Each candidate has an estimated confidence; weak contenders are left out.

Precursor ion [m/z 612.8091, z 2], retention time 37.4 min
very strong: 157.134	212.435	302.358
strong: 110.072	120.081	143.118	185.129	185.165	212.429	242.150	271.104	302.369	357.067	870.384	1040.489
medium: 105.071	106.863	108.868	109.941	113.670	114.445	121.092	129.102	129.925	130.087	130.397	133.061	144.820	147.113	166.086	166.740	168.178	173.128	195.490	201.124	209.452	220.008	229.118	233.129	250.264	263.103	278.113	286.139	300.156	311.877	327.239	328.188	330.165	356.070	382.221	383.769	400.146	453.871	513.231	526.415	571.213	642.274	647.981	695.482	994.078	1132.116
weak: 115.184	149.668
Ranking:
  ALGIDIELEHD | very high, 99%
Modified residues: none | Calculated mass: 1223.6034 Da | Mass error: +0.2 ppm | Bond coverage: 7 of 10 | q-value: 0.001 | From protein: DNA-directed RNA polymerase subunit beta (rpoB, O86094) | Protein positions: 1358-1368 | Observed mass: 1223.604 Da | Order taken from the database: A1-L2, D5-I6, H10-D11
Labelled peaks:
m/z 271.10: y2
m/z 400.15: y3
m/z 513.23: y4
m/z 642.27: y5
m/z 870.38: y7
m/z 1040.49: y9
m/z 185.13: b2
m/z 242.15: b3
m/z 157.13: a2
m/z 286.14: int(GID)
m/z 110.07: imm(H)

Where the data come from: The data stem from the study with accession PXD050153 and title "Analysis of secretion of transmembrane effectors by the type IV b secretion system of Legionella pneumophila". Taxonomy: Legionella pneumophila. The protease here was trypsin. Fragment spectra were generated by HCD and measured on Q Exactive.